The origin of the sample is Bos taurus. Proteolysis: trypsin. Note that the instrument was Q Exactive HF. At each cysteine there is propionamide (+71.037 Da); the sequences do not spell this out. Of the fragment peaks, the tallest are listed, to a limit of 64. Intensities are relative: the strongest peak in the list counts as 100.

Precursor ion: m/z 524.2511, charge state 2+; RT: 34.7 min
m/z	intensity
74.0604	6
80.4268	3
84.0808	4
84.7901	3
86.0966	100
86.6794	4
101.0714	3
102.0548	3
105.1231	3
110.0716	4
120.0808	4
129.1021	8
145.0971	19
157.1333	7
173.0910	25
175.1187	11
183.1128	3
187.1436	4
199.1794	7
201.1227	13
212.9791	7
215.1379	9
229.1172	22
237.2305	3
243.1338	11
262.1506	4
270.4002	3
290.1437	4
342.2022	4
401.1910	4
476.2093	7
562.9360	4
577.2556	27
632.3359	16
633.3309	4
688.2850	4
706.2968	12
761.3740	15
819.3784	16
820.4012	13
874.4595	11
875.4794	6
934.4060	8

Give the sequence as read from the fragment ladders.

At charge 2+, a precursor m/z of 524.2511 gives a neutral mass of 1046.488 Da.

Starting from water plus a proton (19.018), the y series reads from the C-terminus:
y1 175.1187: +156.1009 = R
y2 290.1437: +115.0250 = D
y(n) 476.2093: +186.0656 = tentatively W, or A + D, or E + G, order unknown
y(n) 577.2556: +101.0463 = T
y(n) 706.2968: +129.0412 = E
y(n) 819.3784: +113.0816 = L/I
y(n) 934.4060: +115.0276 = D
Intact peptide (MH+) less the final y ion: 113.09 = L/I

The b series goes from the N-terminus, and its starting value is a proton (1.007):
b2 229.1172: +228.1099 = tentatively D + L/I, or E + V, or M + P, order unknown
b3 342.2022: +113.0850 = L/I

The steps fix LDLET[186.0656]DR, where a mass stands for residues that they leave open. I and L are not distinguished.

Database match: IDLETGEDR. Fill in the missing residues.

GE weighs 186.064, for the gap of 186.0656.
Total: 1046.488 Da calculated, 1046.488 Da from the precursor.

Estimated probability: 0.99
Labelled peaks: [(175.12, "y1 +R"), (290.14, "y2 +D"), (476.21, "y4 +GE"), (577.26, "y5 +T"), (706.30, "y6 +E"), (819.38, "y7 +L"), (934.41, "y8 +D"), (229.12, "b2 +ID"), (342.20, "b3 +L"), (688.29, "y6-H2O"), (401.19, "y7-H2O²⁺"), (201.12, "a2"), (215.14, "int LE-CO"), (243.13, "int LE"), (74.06, "immonium T"), (86.10, "immonium L/I"), (102.05, "immonium E")]